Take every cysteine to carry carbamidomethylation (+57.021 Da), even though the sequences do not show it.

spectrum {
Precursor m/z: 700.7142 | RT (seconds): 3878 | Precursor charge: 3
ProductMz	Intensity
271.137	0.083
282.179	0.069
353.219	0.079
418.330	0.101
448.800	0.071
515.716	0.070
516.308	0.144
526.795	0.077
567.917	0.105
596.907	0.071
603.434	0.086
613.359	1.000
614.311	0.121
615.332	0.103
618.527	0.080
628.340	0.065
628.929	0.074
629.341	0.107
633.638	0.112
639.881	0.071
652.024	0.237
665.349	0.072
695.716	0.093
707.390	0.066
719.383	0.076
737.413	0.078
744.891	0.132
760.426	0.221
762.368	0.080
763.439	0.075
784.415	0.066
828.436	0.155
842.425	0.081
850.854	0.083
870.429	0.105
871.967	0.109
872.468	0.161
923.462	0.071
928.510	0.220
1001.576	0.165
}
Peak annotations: 271.14 -> AAQ internal | 282.18 -> PIA internal | 516.31 -> y5 | 613.36 -> y6 | 614.31 -> b11(2+) | 628.34 -> b6 | 760.43 -> y7 | 784.42 -> b14-NH3(2+) | 828.44 -> b15(2+) | 842.43 -> b8 | 871.97 -> y16(2+) | 872.47 -> y16(2+) iso1 | 928.51 -> y17(2+) | 1001.58 -> y9
Rank 1: FPIAAQVDKEQLFPAAQVK (confident, 99%)
Modified residues: none; Precursor mass error: -9.9 ppm; Bond coverage: 10 of 18; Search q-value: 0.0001; Neutral mass: 2099.121 Da

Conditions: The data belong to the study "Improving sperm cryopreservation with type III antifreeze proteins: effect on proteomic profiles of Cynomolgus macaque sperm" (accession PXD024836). Conditions of this sample: organism: Macaca fascicularis; material: sperm. Digested with trypsin. Instrument = timsTOF Pro.